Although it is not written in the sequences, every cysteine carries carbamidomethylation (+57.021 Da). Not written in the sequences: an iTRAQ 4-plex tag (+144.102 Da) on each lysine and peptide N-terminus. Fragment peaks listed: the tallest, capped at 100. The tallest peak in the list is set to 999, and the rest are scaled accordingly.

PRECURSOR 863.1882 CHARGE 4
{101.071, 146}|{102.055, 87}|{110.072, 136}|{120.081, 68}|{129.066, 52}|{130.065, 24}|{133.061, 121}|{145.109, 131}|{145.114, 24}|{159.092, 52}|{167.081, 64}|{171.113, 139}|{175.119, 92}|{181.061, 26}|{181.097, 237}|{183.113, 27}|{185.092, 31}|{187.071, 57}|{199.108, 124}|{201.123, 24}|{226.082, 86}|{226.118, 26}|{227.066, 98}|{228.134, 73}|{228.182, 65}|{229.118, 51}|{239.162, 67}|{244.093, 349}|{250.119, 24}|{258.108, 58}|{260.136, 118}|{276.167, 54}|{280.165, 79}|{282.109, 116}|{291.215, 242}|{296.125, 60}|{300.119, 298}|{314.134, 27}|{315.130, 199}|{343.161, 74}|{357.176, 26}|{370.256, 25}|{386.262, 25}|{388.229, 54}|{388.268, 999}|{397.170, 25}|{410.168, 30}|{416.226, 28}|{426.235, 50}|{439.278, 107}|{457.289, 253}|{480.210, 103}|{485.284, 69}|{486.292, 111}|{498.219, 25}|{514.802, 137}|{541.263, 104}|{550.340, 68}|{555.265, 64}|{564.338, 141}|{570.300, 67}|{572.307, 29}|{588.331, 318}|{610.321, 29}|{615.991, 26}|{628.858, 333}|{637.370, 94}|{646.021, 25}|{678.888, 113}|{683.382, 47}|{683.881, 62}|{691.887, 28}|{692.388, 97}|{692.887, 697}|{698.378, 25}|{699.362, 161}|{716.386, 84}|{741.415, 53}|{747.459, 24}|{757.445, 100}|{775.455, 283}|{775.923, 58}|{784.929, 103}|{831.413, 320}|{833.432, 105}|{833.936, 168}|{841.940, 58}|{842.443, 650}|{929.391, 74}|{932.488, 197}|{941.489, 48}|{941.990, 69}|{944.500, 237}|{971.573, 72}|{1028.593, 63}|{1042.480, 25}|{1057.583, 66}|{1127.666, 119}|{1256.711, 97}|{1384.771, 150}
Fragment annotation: 101.071 Q immonium, 102.055 E immonium, 145.109 tag ion, 167.081 int. PS-H2O, 171.113 int. PT-CO, 181.097 int. PT-H2O, 183.113 int. TV-H2O, 185.092 int. PS, 187.071 int. DA, 199.108 int. PT, 201.123 int. TV, 226.118 int. QP, 228.134 int. VQ, 229.118 int. VE, 244.093 int. QD, 258.108 int. EQ, 260.136 b1, 282.109 int. PSD-H2O, 291.215 y1, 296.125 int. DPT-H2O, 300.119 int. PSD, 314.134 int. DPT, 315.130 int. QDA, 343.161 int. VQD, 357.176 int. VEQ, 370.256 y2-H2O, 388.229 b5(2+), 388.268 y2, 397.170 int. PSDP, 416.226 b3, 426.235 int. PTVQ, 457.289 y3-H3PO4, 486.292 b7(2+), 498.219 int. PSDPT, 514.802 b8(2+), 541.263 int. PTVQD, 555.265 y3, 564.338 b9(2+), 588.331 y4-H3PO4, 610.321 int. PVGVEQ, 628.858 b10(2+), 683.881 b11-H2O(2+), 692.887 b11(2+), 716.386 y5-H3PO4, 741.415 b12(2+), 747.459 a5, 757.445 b5-H2O, 775.455 b5, 775.923 b13-H2O(2+), 784.929 b13(2+), 831.413 y6-H3PO4, 833.432 b14-H2O(2+), 833.936 b14-NH3(2+), 842.443 b14(2+), 929.391 y6, 932.488 b16-H2O(2+), 941.489 b16(2+), 941.990 b16(2+) 13C, 944.500 y7-H3PO4, 971.573 b7, 1028.593 b8, 1042.480 y7, 1057.583 y8-H3PO4, 1127.666 b9, 1256.711 b10, 1384.771 b11
Best hit: DGVSKPVGVEQPSDPTVQDALLDQMS(ph)PK (99%)
Elemental formula: C137[13C]9H242N36[15N]3O52PS; Monoisotopic mass: 3448.7162 Da; Mass error: +2.2 ppm; Source protein: Transforming acidic coiled-coil-containing protein 1 (Tacc1, Q6Y685); Location: 351-378; Protein's organism: Mus musculus; Measured neutral mass: 3448.724 Da; Order not shown by the fragments: G2-V3, S4-K5, P6-V7, P15-T16, V17-L21, D23-M25

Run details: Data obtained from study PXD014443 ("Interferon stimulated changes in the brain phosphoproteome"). The biological source of the sample is Mus musculus. Sample details: material: primary astrocytes; extract: singly phosphorylated peptides; fraction: 2. Proteins were proteolysed with trypsin. Note that the instrument was Q Exactive.